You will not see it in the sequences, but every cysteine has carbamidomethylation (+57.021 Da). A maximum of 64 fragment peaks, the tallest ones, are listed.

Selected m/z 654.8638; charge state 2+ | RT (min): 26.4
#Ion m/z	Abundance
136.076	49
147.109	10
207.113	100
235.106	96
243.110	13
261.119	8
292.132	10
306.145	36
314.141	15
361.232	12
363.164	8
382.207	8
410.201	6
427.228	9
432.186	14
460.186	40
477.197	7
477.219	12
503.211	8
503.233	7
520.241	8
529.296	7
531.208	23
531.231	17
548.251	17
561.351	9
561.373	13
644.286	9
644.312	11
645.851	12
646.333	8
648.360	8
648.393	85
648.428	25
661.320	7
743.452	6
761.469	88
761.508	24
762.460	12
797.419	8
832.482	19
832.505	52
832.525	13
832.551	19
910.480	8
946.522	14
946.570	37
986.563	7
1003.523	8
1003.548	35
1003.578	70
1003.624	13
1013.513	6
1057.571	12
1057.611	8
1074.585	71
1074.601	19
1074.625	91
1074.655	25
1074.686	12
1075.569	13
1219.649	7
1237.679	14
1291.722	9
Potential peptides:
- AYAGNALSSLTIK (99%)
PTMs: none | Calculated monoisotopic mass: 1307.7085 Da | Precursor error: +3.5 ppm
Fragment ions:
561.351  y5
648.393  y6
761.469  y7
832.505  y8
946.570  y9
1003.578  y10
1074.625  y11
1237.679  y12
235.106  b2
306.145  b3
363.164  b4
548.251  b6
661.320  b7
743.452  y7-H2O
986.563  y10-NH3
1057.571  y11-NH3
529.296  y11-NH3 2+
1219.649  y12-H2O
460.186  b5-NH3
644.312  b7-NH3
207.113  a2
645.851  parent-H2O 2+
243.110  internal-AGN
292.132  internal-YAG
136.076  Y immonium

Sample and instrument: The sample was taken from Opisthorchis viverrini. The sample was digested using trypsin. These spectra were measured on TripleTOF 6600.